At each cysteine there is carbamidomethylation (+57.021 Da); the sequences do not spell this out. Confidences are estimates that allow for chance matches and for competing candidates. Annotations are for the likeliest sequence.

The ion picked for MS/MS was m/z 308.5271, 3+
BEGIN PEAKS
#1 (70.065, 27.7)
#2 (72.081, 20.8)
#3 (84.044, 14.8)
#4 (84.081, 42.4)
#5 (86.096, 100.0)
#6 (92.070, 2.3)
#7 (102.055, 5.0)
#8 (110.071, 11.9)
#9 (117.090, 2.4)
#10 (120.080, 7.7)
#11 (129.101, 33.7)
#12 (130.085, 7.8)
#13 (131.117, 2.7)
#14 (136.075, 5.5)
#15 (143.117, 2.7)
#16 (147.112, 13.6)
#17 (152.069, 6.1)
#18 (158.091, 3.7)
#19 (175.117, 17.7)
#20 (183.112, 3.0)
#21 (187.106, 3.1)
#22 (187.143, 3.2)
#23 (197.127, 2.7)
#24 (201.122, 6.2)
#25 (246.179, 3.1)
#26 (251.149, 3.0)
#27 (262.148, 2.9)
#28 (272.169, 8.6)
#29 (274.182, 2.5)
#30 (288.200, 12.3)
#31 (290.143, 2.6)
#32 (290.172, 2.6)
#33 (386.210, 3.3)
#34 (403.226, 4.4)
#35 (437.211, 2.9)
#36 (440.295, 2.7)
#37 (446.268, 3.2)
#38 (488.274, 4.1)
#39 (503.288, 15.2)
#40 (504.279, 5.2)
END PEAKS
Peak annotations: 147.112 (y1+), 246.179 (y2+), 129.101 (y1-H2O+), 130.085 (y1-NH3+), 183.112 (b2-NH3+), 72.081 (imm. V), 84.081 (imm. K-NH3), 86.096 (imm. L/I), 110.071 (imm. H)
Best match: AKDLHLVK
Reliability: 80%
Precursor neutral mass: 922.559 Da

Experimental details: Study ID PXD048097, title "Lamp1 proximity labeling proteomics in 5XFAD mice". The sample was taken from Mus musculus. Recorded for this sample: treatment: proximity labeling with Lamp1 bait. Protease for the digest: trypsin. The measurements used Q Exactive as the mass spectrometer and HCD for fragmentation.